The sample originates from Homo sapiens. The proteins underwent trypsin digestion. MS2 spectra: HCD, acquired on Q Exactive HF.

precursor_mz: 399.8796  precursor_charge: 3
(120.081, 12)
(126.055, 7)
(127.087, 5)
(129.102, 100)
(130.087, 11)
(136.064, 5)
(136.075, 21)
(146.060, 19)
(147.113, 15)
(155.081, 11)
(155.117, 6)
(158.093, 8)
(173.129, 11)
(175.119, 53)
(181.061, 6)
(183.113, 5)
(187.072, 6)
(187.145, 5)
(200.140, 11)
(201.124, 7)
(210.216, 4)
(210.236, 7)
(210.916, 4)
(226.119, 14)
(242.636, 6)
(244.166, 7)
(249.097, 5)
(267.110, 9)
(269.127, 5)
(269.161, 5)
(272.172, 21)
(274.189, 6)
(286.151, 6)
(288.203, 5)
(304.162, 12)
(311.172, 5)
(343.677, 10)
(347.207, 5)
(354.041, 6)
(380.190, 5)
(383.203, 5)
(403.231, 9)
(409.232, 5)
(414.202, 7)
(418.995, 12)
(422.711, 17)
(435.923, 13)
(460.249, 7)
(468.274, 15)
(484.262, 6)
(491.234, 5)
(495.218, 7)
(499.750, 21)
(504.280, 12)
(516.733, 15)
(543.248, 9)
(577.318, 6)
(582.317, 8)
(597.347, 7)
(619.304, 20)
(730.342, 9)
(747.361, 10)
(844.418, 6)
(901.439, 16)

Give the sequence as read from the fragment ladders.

From precursor m/z 399.8796 and charge 3+, the neutral mass comes to 1196.617 Da.

Stepping through the y ions from the C-terminus, beginning from water plus a proton (19.018):
y1 175.119: +156.101 = R
y2 304.162: +129.043 = E
y3 403.231: +99.069 = V
y4 504.280: +101.049 = T
y5 619.304: +115.024 = D
y6 747.361: +128.057 = Q
y7 844.418: +97.057 = P
y8 901.439: +57.021 = G
MH+ exceeds the last y ion by 296.19, corresponding to a stretch of undetermined residues

Result: <296.19>GPQDTVER, incomplete where a mass is shown.

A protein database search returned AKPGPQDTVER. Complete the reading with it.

AKP accounts for the 296.19 gap (calc. 296.185).
The peptide's calculated mass is 1196.615 Da.

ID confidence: confident
Peak identities: 175.119 -> y1+; 304.162 -> y2+; 403.231 -> y3+; 504.280 -> y4+; 619.304 -> y5+; 747.361 -> y6+; 844.418 -> y7+; 422.711 -> y7++; 901.439 -> y8+; 499.750 -> y9++; 200.140 -> b2+; 158.093 -> y1-NH3+; 286.151 -> y2-H2O+; 730.342 -> y6-NH3+; 414.202 -> y7-NH3++; 491.234 -> y9-NH3++; 183.113 -> b2-NH3+; 380.190 -> int(PGPQ); 495.218 -> int(PGPQD)